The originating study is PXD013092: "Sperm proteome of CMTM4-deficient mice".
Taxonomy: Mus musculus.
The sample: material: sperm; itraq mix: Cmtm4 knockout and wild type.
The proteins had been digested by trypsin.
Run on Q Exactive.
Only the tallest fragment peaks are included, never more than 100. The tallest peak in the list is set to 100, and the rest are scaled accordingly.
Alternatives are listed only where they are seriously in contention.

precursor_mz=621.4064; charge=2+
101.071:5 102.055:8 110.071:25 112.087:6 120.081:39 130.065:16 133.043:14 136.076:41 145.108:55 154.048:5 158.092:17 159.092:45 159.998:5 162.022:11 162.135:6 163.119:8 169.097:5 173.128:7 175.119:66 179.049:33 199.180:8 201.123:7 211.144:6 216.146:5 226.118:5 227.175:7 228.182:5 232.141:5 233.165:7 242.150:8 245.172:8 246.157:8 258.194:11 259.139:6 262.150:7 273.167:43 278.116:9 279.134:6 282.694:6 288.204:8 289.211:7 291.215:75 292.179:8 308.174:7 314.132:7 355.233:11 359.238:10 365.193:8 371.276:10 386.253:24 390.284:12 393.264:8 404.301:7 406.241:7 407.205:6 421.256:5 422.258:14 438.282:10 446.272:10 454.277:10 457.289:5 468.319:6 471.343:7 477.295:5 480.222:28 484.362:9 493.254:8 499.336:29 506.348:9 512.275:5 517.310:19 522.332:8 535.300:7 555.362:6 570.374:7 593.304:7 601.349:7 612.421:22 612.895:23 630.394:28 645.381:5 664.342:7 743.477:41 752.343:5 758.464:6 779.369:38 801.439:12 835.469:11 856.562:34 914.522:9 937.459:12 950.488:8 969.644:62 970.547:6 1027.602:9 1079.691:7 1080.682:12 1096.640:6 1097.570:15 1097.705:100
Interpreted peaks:
175.119: y1 +R
446.272: y4 +GLT
517.310: y5 +A
630.394: y6 +I
743.477: y7 +L
856.562: y8 +L
969.644: y9 +L
273.167: b1 +[+144.1021]-Q
386.253: b2 +L
499.336: b3 +L
612.421: b4 +L
158.092: y1-NH3
259.139: y2-NH3
245.172: a1
471.343: a3
612.895: precursor-NH3++
242.150: int. IAG
355.233: int. LIAG
101.071: Imm-Q
112.087: Imm-R-NH3
145.108: tag ion
Call: [+144.1021]-QLLLIAGLTR - 99%
Modified residues: an iTRAQ 4-plex tag on the N-terminus | Formula: C54[13C]3H104N15[15N]O14 | Precursor mass error: -0.5 ppm | Matched intensity: 35% | Bond coverage: 7 of 9 | Neutral mass: 1240.798 Da